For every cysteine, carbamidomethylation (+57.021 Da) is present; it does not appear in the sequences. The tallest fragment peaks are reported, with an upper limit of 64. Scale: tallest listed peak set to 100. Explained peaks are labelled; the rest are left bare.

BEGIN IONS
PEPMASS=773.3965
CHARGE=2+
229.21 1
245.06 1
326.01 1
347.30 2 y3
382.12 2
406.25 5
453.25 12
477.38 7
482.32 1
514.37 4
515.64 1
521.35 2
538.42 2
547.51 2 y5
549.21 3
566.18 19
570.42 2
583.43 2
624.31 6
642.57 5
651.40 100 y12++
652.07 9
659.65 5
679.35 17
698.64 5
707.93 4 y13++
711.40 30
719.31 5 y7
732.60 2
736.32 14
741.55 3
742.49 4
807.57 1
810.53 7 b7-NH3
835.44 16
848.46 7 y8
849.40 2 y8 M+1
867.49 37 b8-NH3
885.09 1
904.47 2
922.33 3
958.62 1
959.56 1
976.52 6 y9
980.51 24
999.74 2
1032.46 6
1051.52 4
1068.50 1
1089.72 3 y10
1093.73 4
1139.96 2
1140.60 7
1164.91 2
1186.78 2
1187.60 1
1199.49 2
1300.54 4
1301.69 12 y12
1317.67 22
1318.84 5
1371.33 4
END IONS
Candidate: MLPDLQEGDTVLSK
How sure: secure
Precursor error: +1.8 ppm
Bond coverage: 8 of 13
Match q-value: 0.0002
Organism: Bacillus subtilis
Precursor neutral mass: 1544.778 Da
Order taken from the database: P3-D4, G8-D9, T10-V11, L12-K14

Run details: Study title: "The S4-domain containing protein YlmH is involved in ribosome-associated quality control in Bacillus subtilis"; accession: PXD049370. The sample analysed here came from Bacillus subtilis subsp. subtilis str. 168. Conditions of this sample: strain: 168; material: cells; medium: LB; extract: anti-FLAG affinity pull-down, in-gel tryptic digest. Digestion: trypsin. The instrument used was Q Exactive Plus. Expect fragment mass errors of up to 0.5 m/z.